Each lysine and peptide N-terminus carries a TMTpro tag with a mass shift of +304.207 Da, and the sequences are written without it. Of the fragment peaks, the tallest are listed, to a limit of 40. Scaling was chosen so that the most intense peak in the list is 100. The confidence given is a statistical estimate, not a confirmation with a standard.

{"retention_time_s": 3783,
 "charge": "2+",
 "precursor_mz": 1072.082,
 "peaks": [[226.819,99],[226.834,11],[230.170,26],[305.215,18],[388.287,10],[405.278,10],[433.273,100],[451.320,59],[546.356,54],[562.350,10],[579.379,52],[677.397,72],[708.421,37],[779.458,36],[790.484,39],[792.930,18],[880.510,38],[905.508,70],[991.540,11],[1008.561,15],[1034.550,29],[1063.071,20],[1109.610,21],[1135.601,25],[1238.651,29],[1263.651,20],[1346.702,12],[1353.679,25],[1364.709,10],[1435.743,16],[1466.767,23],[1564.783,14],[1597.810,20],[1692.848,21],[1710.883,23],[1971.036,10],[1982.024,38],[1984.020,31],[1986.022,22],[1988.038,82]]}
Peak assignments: 451.320 [y1 +K] | 579.379 [y2 +Q] | 708.421 [y3 +E] | 779.458 [y4 +A] | 880.510 [y5 +T] | 1008.561 [y6 +Q] | 1109.610 [y7 +T] | 1238.651 [y8 +E] | 1353.679 [y9 +D] | 1466.767 [y10 +L] | 1597.810 [y11 +M] | 1710.883 [y12 +L] | 433.273 [b1 +Q] | 546.356 [b2 +L] | 677.397 [b3 +M] | 790.484 [b4 +L] | 905.508 [b5 +D] | 1034.550 [b6 +E] | 1135.601 [b7 +T] | 1263.651 [b8 +Q] | 1364.709 [b9 +T] | 1435.743 [b10 +A] | 1564.783 [b11 +E] | 1692.848 [b12 +Q] | 562.350 [y2-NH3] | 991.540 [y6-NH3] | 1346.702 [b9-H2O] | 405.278 [a1] | 1063.071 [p-H2O^2] | 305.215 [whole tag]
Match: QLMLDETQTAEQK
ID confidence: 0.99
Also possible: none
Molecular formula: C79[13C]14H157N19[15N]4O31S | Theoretical neutral mass: 2142.1488 Da | Order not shown by the fragments: none

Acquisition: Peptides were generated by digestion with trypsin. Analysis was carried out on Orbitrap Fusion Lumos.